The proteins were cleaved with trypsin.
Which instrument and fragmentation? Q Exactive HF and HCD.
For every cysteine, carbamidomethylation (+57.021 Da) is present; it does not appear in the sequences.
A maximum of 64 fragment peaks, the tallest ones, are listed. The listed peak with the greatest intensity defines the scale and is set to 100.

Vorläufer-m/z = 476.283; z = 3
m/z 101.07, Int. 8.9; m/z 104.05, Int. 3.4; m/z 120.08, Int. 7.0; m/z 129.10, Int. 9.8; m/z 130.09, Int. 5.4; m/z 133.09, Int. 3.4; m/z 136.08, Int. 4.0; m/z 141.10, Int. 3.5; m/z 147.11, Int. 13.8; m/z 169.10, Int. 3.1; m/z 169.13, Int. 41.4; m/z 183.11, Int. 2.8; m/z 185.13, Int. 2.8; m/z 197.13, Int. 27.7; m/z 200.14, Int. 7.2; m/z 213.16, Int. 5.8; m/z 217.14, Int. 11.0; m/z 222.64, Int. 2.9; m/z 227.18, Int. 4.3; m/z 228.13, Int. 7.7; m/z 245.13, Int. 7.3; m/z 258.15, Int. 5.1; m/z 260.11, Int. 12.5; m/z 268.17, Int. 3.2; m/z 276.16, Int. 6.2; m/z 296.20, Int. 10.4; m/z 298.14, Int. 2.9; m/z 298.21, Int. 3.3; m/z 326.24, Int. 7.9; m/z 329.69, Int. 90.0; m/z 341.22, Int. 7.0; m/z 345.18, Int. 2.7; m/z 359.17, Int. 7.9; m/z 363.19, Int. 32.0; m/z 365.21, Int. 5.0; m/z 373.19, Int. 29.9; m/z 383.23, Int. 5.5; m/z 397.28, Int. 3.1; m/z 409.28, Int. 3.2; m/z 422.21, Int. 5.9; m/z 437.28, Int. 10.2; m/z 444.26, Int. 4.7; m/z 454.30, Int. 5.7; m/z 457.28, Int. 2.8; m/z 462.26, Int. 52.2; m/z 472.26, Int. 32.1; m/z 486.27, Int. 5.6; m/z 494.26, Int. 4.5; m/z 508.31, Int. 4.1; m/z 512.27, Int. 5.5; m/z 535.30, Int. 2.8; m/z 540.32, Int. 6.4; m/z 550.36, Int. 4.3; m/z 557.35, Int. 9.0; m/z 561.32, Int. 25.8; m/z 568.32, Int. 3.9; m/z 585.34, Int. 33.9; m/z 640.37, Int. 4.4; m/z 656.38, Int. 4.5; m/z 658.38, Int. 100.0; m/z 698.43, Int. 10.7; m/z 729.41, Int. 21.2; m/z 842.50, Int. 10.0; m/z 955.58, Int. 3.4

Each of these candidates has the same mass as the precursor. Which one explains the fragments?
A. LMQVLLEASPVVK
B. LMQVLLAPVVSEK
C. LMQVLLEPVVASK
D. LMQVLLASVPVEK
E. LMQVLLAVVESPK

B = LMQVLLAPVVSEK.

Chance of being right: 99%
Peak labels: y1 147.11; y2 276.16; y3 363.19; y4 462.26; y5 561.32; y6 658.38; y6^2+ 329.69; y7 729.41; y7^2+ 365.21; y8 842.50; y9 955.58; b2 245.13; b3 373.19; b4 472.26; b5 585.34; b6 698.43; y1-H2O 129.10; y1-NH3 130.09; y2-H2O 258.15; y3-H2O 345.18; y6-H2O 640.37; b5-NH3 568.32; a2 217.14; a4 444.26; a5 557.35; int. AP-CO 141.10; int. AP 169.10; int. PV-CO 169.13; int. LA 185.13; int. PV 197.13; int. QV-CO 200.14; int. VL 213.16; int. LL 227.18; int. QV 228.13; int. MQ 260.11; int. APV 268.17; int. PVV 296.20; int. LLA 298.21; int. VLL 326.24; int. QVL 341.22; int. MQV 359.17; int. PVVS 383.23; int. VLLA 397.28; int. QVLL 454.30; int. PVVSE 512.27; imm(Q) 101.07; imm(M) 104.05